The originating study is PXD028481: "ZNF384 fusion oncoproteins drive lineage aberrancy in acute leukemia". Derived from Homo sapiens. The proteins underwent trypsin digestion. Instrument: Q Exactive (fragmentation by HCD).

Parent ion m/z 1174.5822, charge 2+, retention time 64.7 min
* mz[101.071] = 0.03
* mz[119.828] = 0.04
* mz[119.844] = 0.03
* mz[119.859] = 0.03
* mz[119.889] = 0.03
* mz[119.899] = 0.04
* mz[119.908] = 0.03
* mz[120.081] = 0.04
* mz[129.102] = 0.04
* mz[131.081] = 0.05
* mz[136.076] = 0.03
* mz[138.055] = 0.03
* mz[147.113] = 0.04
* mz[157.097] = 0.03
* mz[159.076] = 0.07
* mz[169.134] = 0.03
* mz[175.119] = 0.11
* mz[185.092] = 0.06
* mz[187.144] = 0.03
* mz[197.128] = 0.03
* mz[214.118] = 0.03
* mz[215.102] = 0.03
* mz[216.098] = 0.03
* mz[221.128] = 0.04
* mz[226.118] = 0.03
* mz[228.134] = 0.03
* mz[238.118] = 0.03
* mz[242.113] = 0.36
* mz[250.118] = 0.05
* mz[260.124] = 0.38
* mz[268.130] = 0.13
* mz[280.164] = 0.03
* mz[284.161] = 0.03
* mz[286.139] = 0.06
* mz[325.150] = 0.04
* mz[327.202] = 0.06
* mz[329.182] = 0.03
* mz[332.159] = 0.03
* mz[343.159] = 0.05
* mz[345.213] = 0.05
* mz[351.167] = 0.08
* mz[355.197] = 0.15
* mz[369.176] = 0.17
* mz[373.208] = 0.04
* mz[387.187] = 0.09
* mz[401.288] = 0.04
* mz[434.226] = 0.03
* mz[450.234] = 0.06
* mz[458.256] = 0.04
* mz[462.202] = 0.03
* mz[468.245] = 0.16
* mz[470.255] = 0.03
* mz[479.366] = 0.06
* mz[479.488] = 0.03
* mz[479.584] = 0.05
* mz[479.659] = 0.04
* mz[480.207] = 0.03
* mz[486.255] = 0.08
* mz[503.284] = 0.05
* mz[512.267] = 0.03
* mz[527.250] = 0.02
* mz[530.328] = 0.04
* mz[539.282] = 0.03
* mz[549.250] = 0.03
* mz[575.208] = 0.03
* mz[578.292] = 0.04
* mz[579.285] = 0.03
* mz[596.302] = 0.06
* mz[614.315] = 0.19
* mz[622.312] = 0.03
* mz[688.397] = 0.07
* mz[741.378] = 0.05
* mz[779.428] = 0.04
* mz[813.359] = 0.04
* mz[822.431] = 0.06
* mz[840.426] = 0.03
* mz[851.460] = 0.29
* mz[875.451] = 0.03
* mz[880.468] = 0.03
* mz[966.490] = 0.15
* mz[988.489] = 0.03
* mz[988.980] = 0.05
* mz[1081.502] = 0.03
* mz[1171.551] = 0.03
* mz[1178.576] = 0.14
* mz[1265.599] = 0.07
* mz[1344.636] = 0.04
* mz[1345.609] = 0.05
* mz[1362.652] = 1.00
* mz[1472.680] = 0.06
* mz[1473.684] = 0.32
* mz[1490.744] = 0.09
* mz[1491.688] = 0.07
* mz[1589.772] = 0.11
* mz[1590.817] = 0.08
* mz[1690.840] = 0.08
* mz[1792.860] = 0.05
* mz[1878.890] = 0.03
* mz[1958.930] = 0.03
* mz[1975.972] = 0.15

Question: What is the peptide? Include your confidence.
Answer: SATLPSTTVQPSPDDYGTELLR, 0.99

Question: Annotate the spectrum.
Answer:
y1: 175.119
y3: 401.288
y4: 530.328
y6: 688.397
y7: 851.460
y8: 966.490
y9: 1081.502
y10: 1178.576
y11: 1265.599
y12: 1362.652
y14: 1589.772
y15: 1690.840
y17: 1878.890
y18: 1975.972
y18^2+: 988.489
b2: 159.076
b3: 260.124
b4: 373.208
b5: 470.255
y12-H2O: 1344.636
y12-NH3: 1345.609
y13-H2O: 1472.680
y13-NH3: 1473.684
y18-NH3: 1958.930
b3-H2O: 242.113
b4-H2O: 355.197
b6-H2O: 539.282
b8-H2O: 741.378
a2: 131.081
a4: 345.213
internal-PS-CO: 157.097
internal-PS: 185.092
internal-QP: 226.118
internal-VQ: 228.134
internal-PST-H2O: 268.130
internal-PST: 286.139
internal-TVQ: 329.182
internal-PSTT: 387.187
internal-PSTTV: 486.255
internal-PSTTVQ: 614.315
imm(Q): 101.071
imm(Y): 136.076

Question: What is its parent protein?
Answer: Zinc finger and BTB domain-containing protein 40 (ZBTB40, Q9NUA8), residues 446 to 467.

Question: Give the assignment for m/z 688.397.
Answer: Assignment for m/z 688.397: y6, i.e. the last 6 residues (GTELLR), charge 1+.